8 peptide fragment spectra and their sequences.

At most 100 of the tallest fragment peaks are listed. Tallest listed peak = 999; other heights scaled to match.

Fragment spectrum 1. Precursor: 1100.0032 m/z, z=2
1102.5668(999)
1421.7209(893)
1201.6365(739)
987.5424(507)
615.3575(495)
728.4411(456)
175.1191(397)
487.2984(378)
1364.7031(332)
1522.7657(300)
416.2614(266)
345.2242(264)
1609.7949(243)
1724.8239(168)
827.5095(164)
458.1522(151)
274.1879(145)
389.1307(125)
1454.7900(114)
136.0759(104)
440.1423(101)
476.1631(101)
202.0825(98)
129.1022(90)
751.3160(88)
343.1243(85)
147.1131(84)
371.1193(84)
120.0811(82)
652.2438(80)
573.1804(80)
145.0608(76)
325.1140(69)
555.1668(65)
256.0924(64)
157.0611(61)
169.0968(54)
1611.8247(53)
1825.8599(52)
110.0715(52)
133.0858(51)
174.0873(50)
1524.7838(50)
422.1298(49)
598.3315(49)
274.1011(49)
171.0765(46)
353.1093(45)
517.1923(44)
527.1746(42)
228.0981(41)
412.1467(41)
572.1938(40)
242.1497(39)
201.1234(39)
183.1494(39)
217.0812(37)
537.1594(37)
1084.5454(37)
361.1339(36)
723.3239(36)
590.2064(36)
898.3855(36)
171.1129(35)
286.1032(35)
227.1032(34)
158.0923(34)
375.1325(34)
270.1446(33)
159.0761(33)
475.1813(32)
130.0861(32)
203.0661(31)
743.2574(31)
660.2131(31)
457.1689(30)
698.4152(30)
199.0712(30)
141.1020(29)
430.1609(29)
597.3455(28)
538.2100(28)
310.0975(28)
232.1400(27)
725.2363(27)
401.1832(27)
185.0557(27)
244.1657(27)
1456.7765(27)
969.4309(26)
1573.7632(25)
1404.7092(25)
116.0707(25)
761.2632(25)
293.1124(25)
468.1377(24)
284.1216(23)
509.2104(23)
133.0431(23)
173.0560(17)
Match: NSN(+0.98)GTDSTGYVDC(+57.02)VIQAAAVR
Confidence: 90%
Could also be: none
Chemical formula: C89H143N27O36S
Precursor error: +0.4 ppm
Neutral mass: 2197.992 Da
Marked peaks:
m/z 133.04: C(cam) immonium
m/z 136.08: Y immonium
m/z 145.06: int(N(+0.98)G-CO)
m/z 158.09: y1-NH3
m/z 159.08: int(GT)
m/z 171.11: int(AV)
m/z 173.06: int(N(+0.98)G)
m/z 174.09: a2
m/z 175.12: y1
m/z 185.06: b2-NH3
m/z 199.07: int(TD-H2O)
m/z 202.08: b2
m/z 203.07: int(SN(+0.98))
m/z 217.08: int(TD)
m/z 242.15: int(IQ)
m/z 256.09: int(N(+0.98)GT-H2O)
m/z 274.10: int(N(+0.98)GT)
m/z 274.19: y2
m/z 345.22: y3
m/z 361.13: int(SN(+0.98)GT)
m/z 375.13: int(VDC(+57.02))
m/z 389.13: int(N(+0.98)GTD)
m/z 416.26: y4
m/z 457.17: b5-H2O
m/z 458.15: b5-NH3
m/z 475.18: b5
m/z 487.30: y5
m/z 572.19: b6-H2O
m/z 573.18: b6-NH3
m/z 590.21: b6
m/z 598.33: y6-NH3
m/z 615.36: y6
m/z 660.21: b7-NH3
m/z 728.44: y7
m/z 761.26: b8-NH3
m/z 827.51: y8
m/z 987.54: y9
m/z 1102.57: y10
m/z 1201.64: y11
m/z 1364.70: y12
m/z 1421.72: y13
m/z 1522.77: y14
m/z 1609.79: y15
m/z 1724.82: y16
m/z 1825.86: y17

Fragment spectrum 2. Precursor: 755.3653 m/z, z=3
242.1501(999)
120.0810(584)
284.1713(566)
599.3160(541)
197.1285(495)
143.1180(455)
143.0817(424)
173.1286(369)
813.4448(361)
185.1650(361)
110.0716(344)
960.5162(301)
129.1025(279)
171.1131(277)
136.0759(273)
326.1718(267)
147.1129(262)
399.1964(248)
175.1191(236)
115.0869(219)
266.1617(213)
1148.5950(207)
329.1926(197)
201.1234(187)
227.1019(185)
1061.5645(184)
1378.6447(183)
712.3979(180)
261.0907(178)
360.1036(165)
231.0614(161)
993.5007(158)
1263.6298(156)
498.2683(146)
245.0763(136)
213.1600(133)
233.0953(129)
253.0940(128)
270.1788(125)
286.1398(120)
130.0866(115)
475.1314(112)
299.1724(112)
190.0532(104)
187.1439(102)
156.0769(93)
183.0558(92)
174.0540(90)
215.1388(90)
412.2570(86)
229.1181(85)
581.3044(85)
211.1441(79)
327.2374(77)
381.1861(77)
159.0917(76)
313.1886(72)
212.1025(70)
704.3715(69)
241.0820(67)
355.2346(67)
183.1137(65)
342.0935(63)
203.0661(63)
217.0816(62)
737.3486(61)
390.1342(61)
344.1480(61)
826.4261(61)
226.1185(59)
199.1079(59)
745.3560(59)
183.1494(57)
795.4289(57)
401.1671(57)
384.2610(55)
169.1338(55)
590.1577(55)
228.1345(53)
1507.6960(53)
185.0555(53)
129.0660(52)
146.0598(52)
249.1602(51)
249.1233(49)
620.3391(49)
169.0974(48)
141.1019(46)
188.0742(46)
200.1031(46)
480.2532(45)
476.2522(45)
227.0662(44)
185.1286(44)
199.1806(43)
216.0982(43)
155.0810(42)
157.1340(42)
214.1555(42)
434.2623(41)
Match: AAVIGIDDEDDSTFTITVDHK via the M+2 peak
Confidence: 99%
Could also be: none
Chemical formula: C97H152N24O38
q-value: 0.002
Neutral mass: 2263.074 Da (M+2 peak)
Marked peaks:
m/z 110.07: H immonium
m/z 115.09: a2
m/z 120.08: F immonium
m/z 129.10: y1-H2O
m/z 130.09: y1-NH3
m/z 143.08: b2
m/z 143.12: int(AV-CO)
m/z 147.11: y1
m/z 171.11: int(AV)
m/z 173.13: int(TV-CO)
m/z 183.11: int(TV-H2O)
m/z 185.06: int(DS-H2O)
m/z 185.17: int(VI-CO)
m/z 187.14: int(TI-CO)
m/z 197.13: int(TI-H2O)
m/z 200.10: y3++
m/z 201.12: int(TV)
m/z 203.07: int(DS)
m/z 213.16: int(VI)
m/z 214.16: a3
m/z 215.14: int(TI)
m/z 217.08: int(DE-CO)
m/z 227.07: int(DE-H2O)
m/z 229.12: int(ID)
m/z 231.06: int(DD)
m/z 242.15: b3
m/z 245.08: int(DE)
m/z 249.12: int(TF)
m/z 253.09: int(DH)
m/z 266.16: y2-H2O
m/z 284.17: y2
m/z 286.14: int(GID)
m/z 327.24: a4
m/z 342.09: int(DDE-H2O)
m/z 344.15: int(IDD)
m/z 355.23: b4
m/z 360.10: int(DDE)
m/z 381.19: y3-H2O
m/z 384.26: a5
m/z 399.20: y3
m/z 401.17: int(GIDD)
m/z 412.26: b5
m/z 475.13: int(DDED)
m/z 480.25: y4-H2O
m/z 498.27: y4
m/z 581.30: y5-H2O
m/z 599.32: y5
m/z 712.40: y6
m/z 813.44: y7
m/z 960.52: y8
m/z 1061.56: y9
m/z 1148.60: y10
m/z 1263.63: y11
m/z 1378.64: y12
m/z 1507.70: y13

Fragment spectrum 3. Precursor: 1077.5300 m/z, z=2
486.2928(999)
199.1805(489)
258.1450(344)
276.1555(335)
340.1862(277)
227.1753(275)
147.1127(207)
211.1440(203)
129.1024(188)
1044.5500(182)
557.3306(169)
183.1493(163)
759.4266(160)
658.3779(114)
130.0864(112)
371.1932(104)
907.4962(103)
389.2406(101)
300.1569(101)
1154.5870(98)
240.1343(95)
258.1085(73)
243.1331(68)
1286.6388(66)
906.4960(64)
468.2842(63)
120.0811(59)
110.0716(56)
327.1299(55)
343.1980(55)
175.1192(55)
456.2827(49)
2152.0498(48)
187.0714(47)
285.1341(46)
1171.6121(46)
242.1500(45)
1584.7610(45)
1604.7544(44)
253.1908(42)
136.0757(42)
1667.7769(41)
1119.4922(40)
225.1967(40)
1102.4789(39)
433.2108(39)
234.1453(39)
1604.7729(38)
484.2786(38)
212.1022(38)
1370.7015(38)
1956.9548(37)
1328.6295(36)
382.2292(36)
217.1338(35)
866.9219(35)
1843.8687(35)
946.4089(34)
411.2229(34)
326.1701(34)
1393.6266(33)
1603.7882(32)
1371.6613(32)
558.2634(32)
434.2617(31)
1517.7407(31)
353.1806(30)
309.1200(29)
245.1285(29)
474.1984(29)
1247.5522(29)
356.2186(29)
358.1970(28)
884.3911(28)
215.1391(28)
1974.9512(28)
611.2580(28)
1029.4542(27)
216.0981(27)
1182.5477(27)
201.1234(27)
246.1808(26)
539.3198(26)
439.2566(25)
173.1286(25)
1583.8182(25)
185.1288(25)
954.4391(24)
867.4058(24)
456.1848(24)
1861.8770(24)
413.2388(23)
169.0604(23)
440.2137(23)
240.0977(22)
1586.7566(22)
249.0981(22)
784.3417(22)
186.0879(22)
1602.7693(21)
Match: LLEGASFM(+15.99)DQHFTTAPLEK via the M+3 peak
Confidence: 99%
Could also be: none
Chemical formula: C96H147N23O31S
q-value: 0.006
Neutral mass: 2153.045 Da (M+3 peak)
Marked peaks:
m/z 110.07: H immonium
m/z 120.08: F immonium
m/z 129.10: y1-H2O
m/z 130.09: y1-NH3
m/z 147.11: y1
m/z 169.06: int(EG-H2O)
m/z 183.15: int(PL-CO)
m/z 187.07: int(EG)
m/z 199.18: a2
m/z 211.14: int(PL)
m/z 215.14: int(LE-CO)
m/z 216.10: int(GAS)
m/z 227.18: b2
m/z 240.10: int(EGA-H2O)
m/z 243.13: int(LE)
m/z 258.11: int(EGA)
m/z 258.15: y2-H2O
m/z 276.16: y2
m/z 285.13: int(HF)
m/z 300.16: int(LEG)
m/z 340.19: int(PLE)
m/z 356.22: b3
m/z 371.19: int(LEGA)
m/z 389.24: y3
m/z 411.22: int(APLE)
m/z 413.24: b4
m/z 456.28: a5
m/z 468.28: y4-H2O
m/z 484.28: b5
m/z 486.29: y4
m/z 539.32: y5-H2O
m/z 557.33: y5
m/z 658.38: y6
m/z 759.43: y7
m/z 906.50: y8
m/z 907.50: y8 13C
m/z 1154.59: y10-NH3
m/z 1171.61: y10
m/z 1286.64: y11
m/z 1328.63: b12-CH4SO
m/z 1667.78: y14

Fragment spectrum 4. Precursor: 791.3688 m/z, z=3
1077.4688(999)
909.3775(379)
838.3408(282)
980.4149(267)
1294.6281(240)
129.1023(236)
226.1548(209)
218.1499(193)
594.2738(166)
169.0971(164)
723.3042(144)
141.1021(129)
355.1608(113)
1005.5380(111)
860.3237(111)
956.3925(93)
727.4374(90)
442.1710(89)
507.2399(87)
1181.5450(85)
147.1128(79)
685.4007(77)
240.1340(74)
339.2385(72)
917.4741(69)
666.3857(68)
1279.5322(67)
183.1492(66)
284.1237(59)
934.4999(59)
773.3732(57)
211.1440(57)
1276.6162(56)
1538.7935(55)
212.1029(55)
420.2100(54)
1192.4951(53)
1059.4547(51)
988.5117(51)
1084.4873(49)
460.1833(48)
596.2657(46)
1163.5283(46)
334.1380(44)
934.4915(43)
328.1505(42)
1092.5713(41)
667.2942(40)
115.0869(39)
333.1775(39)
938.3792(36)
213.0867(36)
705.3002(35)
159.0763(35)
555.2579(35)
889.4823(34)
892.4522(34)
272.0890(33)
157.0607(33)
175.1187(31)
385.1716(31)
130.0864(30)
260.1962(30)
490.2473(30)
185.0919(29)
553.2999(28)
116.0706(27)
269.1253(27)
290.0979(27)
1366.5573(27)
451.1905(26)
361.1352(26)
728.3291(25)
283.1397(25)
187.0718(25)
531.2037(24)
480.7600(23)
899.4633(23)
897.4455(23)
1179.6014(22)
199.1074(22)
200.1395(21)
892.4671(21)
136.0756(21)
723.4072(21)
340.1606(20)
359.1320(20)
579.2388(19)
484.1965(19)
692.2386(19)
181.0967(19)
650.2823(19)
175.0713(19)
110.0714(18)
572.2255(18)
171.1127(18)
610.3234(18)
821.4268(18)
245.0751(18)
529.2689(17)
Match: LPKPTEGPNASSDPAADESSSDAK via the M+1 peak
Confidence: 99%
Could also be: none
Chemical formula: C97H155N27O42
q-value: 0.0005
Neutral mass: 2371.085 Da (M+1 peak)
Marked peaks:
m/z 129.10: y1-H2O
m/z 130.09: y1-NH3
m/z 141.10: int(PA-CO)
m/z 147.11: y1
m/z 157.06: int(SS-H2O)
m/z 159.08: int(AS)
m/z 169.10: int(PA)
m/z 171.11: int(PT-CO)
m/z 175.07: int(SS)
m/z 181.10: int(PT-H2O)
m/z 183.15: a2
m/z 185.09: int(DP-CO)
m/z 187.07: int(EG)
m/z 199.11: int(PT)
m/z 200.14: y2-H2O
m/z 211.14: b2
m/z 212.10: int(PN)
m/z 213.09: int(DP)
m/z 218.15: y2
m/z 226.15: int(PK)
m/z 240.13: int(PAA)
m/z 245.08: int(DE)
m/z 269.13: int(GPN)
m/z 272.09: int(SSD-H2O)
m/z 283.14: int(PNA)
m/z 284.12: int(EGP)
m/z 290.10: int(SSD)
m/z 328.15: int(PTE)
m/z 333.18: y3
m/z 339.24: b3
m/z 340.16: int(GPNA)
m/z 355.16: int(DPAA)
m/z 361.14: int(ASSD)
m/z 385.17: int(PTEG)
m/z 420.21: y4
m/z 507.24: y5
m/z 553.30: int(PKPTE)
m/z 594.27: y6
m/z 596.27: int(PTEGPN)
m/z 610.32: int(PKPTEG)
m/z 666.39: b6
m/z 705.30: y7-H2O
m/z 723.41: b7
m/z 838.34: y8
m/z 909.38: y9
m/z 917.47: b9-NH3
m/z 934.50: b9
m/z 980.41: y10
m/z 988.51: b10-NH3
m/z 1005.54: b10
m/z 1059.45: y11-H2O
m/z 1077.47: y11
m/z 1092.57: b11
m/z 1179.60: b12
m/z 1192.50: y12
m/z 1276.62: b13-H2O
m/z 1279.53: y13
m/z 1294.63: b13
m/z 1366.56: y14

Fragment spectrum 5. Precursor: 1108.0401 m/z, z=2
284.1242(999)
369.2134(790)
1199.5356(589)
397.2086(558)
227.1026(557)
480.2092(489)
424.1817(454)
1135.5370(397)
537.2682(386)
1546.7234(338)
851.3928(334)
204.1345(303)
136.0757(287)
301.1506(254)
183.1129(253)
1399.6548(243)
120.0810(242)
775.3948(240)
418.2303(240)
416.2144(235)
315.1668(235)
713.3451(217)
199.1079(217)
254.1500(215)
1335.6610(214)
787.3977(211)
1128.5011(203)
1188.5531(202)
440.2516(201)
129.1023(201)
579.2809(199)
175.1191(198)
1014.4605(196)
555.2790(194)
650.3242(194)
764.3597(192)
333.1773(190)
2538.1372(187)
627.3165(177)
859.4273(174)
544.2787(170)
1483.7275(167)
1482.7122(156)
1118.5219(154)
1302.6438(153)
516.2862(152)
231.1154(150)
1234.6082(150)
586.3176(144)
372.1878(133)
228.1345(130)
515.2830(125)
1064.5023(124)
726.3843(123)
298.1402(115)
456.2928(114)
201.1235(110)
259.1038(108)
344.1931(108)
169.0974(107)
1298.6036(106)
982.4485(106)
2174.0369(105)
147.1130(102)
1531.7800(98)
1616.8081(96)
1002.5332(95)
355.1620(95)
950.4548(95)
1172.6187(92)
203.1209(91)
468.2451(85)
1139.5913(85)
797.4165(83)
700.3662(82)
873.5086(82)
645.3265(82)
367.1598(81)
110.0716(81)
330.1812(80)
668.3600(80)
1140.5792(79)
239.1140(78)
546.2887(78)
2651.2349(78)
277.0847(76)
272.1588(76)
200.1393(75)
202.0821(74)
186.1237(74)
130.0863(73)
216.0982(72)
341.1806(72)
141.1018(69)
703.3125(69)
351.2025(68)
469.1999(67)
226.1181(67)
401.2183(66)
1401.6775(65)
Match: ISAPEGIFTVANYSNAVM(+15.99)EGK via the M+1 peak
Confidence: 99%
Could also be: none
Chemical formula: C97H152N24O33S
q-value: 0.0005
Neutral mass: 2214.066 Da (M+1 peak)
Marked peaks:
m/z 120.08: F immonium
m/z 129.10: y1-H2O
m/z 130.09: y1-NH3
m/z 136.08: Y immonium
m/z 147.11: y1
m/z 183.11: b2-H2O
m/z 186.12: y2-H2O
m/z 201.12: b2
m/z 204.13: y2
m/z 254.15: b3-H2O
m/z 272.16: b3
m/z 284.12: int(PEG)
m/z 298.14: int(APE)
m/z 315.17: y3-H2O
m/z 333.18: y3
m/z 351.20: b4-H2O
m/z 355.16: int(APEG)
m/z 369.21: b4
m/z 372.19: int(SNAV)
m/z 397.21: int(PEGI)
m/z 416.21: y4-CH4SO
m/z 480.21: y4
m/z 515.28: y5-CH4SO
m/z 516.29: y5-CH4SO 13C
m/z 537.27: b6-H2O
m/z 544.28: int(PEGIF)
m/z 555.28: b6
m/z 579.28: y5
m/z 586.32: y6-CH4SO
m/z 645.33: int(PEGIFT)
m/z 650.32: y6
m/z 668.36: b7
m/z 700.37: y7-CH4SO
m/z 764.36: y7
m/z 787.40: y8-CH4SO
m/z 797.42: b8-H2O
m/z 851.39: y8
m/z 950.45: y9-CH4SO
m/z 1014.46: y9
m/z 1064.50: y10-CH4SO
m/z 1128.50: y10
m/z 1135.54: y11-CH4SO
m/z 1199.54: y11
m/z 1234.61: y12-CH4SO
m/z 1298.60: y12
m/z 1335.66: y13-CH4SO
m/z 1399.65: y13
m/z 1546.72: y14

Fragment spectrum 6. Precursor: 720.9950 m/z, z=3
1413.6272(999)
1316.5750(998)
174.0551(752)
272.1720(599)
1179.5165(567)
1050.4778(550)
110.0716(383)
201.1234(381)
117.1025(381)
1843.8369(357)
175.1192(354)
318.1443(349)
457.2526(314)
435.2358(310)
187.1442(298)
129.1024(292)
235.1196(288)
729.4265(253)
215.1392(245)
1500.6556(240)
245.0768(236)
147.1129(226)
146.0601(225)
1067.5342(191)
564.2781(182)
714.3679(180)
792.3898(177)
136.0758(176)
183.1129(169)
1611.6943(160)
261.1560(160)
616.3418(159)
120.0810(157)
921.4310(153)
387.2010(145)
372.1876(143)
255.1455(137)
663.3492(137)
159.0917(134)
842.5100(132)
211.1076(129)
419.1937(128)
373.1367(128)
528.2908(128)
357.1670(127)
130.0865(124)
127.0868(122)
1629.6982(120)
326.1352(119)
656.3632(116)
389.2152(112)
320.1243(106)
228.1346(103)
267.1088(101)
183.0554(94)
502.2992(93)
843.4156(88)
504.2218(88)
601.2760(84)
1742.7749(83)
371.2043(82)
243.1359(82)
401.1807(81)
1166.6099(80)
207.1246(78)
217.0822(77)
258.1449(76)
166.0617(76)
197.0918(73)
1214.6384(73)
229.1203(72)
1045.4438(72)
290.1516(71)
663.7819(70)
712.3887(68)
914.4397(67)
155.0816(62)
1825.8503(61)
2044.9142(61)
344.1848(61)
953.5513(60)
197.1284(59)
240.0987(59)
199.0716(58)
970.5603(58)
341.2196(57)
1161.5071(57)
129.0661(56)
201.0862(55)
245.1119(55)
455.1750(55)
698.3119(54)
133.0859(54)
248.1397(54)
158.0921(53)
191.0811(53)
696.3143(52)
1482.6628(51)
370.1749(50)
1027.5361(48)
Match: HDGPPPPMDTAEAEWAPGAGR via the M+2 peak
Confidence: 99%
Could also be: none
Chemical formula: C93H135N27O31S
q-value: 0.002
Neutral mass: 2159.963 Da (M+2 peak)
Marked peaks:
m/z 110.07: H immonium
m/z 158.09: y1-NH3
m/z 159.09: W immonium
m/z 175.12: y1
m/z 457.25: y5
m/z 504.22: b5
m/z 528.29: y6
m/z 601.28: b6
m/z 714.37: y7
m/z 843.42: y8
m/z 914.44: y9
m/z 1045.44: b10
m/z 1316.58: b13

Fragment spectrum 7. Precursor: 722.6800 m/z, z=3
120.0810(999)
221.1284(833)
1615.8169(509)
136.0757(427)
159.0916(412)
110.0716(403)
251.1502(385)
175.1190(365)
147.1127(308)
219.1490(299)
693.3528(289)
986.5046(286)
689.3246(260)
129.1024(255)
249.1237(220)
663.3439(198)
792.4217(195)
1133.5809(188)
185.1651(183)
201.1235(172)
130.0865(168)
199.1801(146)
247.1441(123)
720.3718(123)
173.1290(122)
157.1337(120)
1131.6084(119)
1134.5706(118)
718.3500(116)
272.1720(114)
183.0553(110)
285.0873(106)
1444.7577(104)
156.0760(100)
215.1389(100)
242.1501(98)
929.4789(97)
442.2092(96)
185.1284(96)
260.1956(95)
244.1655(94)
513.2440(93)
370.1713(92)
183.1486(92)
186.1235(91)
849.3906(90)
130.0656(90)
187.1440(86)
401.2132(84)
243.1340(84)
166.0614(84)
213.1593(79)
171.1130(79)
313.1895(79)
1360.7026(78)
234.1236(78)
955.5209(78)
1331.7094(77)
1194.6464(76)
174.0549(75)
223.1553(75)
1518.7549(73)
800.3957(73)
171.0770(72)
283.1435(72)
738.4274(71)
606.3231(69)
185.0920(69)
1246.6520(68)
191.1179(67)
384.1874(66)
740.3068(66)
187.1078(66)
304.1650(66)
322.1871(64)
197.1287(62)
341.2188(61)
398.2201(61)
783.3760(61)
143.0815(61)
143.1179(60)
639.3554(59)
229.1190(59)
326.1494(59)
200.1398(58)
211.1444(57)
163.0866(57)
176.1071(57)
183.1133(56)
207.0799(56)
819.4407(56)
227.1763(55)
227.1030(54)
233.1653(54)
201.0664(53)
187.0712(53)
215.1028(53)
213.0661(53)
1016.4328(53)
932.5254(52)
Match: TFWDPSAN(+0.98)LFGHVGTTTASR
Confidence: 85%
Could also be: none
Chemical formula: C97H140N26O31
Precursor error: +0.2 ppm
Neutral mass: 2165.018 Da
Marked peaks:
m/z 110.07: H immonium
m/z 120.08: F immonium
m/z 159.09: W immonium
m/z 175.12: y1
m/z 221.13: a2
m/z 249.12: b2
m/z 693.35: y7
m/z 792.42: y8
m/z 800.40: y16-NH3++
m/z 929.48: y9
m/z 986.50: y10
m/z 1016.43: b9-NH3
m/z 1133.58: y11
m/z 1246.65: y12

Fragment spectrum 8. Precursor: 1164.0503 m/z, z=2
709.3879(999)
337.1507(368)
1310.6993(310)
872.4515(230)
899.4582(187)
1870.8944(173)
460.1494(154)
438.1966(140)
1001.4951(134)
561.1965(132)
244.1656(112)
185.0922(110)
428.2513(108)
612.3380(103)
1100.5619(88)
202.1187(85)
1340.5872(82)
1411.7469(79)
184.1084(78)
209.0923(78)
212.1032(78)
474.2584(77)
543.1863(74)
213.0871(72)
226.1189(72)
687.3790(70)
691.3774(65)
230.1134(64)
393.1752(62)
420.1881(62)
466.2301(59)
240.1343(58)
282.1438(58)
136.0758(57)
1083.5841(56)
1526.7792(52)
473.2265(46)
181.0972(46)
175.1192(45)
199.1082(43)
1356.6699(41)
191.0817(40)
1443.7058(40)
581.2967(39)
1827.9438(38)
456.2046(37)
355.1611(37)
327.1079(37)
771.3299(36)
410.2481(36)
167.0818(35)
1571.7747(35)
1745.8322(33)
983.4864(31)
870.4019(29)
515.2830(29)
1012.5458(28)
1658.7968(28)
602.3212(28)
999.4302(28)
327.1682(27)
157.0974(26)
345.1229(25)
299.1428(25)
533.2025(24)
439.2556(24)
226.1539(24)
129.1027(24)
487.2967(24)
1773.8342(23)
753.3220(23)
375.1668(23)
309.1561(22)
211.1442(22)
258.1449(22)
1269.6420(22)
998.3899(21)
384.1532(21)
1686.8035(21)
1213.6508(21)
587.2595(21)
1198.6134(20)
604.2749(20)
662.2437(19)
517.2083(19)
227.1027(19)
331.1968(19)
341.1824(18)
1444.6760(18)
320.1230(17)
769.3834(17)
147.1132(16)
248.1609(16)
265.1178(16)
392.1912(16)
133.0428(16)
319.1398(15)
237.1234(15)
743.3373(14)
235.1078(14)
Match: EPQTPSC(+57.02)DTPLVEYPPSPSPK via the M+1 peak
Confidence: 99%
Could also be: none
Chemical formula: C102H156N24O36S
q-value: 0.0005
Neutral mass: 2326.086 Da (M+1 peak)
Marked peaks:
m/z 129.10: y1-H2O
m/z 133.04: C(cam) immonium
m/z 136.08: Y immonium
m/z 147.11: y1
m/z 157.10: int(PS-CO)
m/z 167.08: int(PS-H2O)
m/z 185.09: int(PS)
m/z 199.11: a2
m/z 202.12: int(QT-CO)
m/z 209.09: b2-H2O
m/z 211.14: int(PL)
m/z 212.10: int(QT-H2O)
m/z 226.12: int(PQ)
m/z 226.15: y2-H2O
m/z 227.10: b2
m/z 230.11: int(QT)
m/z 244.17: y2
m/z 282.14: int(PPS)
m/z 327.17: a3
m/z 331.20: y3
m/z 337.15: b3-H2O
m/z 345.12: int(PSC(+57.02))
m/z 355.16: b3
m/z 428.25: y4
m/z 438.20: b4-H2O
m/z 439.26: int(PLVE)
m/z 456.20: b4
m/z 460.15: int(PSC(+57.02)D)
m/z 466.23: int(PPSPS)
m/z 515.28: y5
m/z 561.20: int(PSC(+57.02)DT)
m/z 602.32: int(PLVEY)
m/z 612.34: y6
m/z 691.38: y7-H2O
m/z 709.39: y7
m/z 872.45: y8
m/z 983.49: y9-H2O
m/z 998.39: b9-H2O
m/z 1001.50: y9
m/z 1100.56: y10
m/z 1213.65: y11
m/z 1310.70: y12
m/z 1411.75: y13
m/z 1526.78: y14
m/z 1686.80: y15
m/z 1773.83: y16
m/z 1870.89: y17

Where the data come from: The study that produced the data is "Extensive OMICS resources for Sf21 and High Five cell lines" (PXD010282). The study's record names Spodoptera frugiperda and Trichoplusia ni. The digest was prepared with trypsin. These are deconvoluted peaks, so an ion of higher charge, the precursor included, can appear at its 1+ m/z.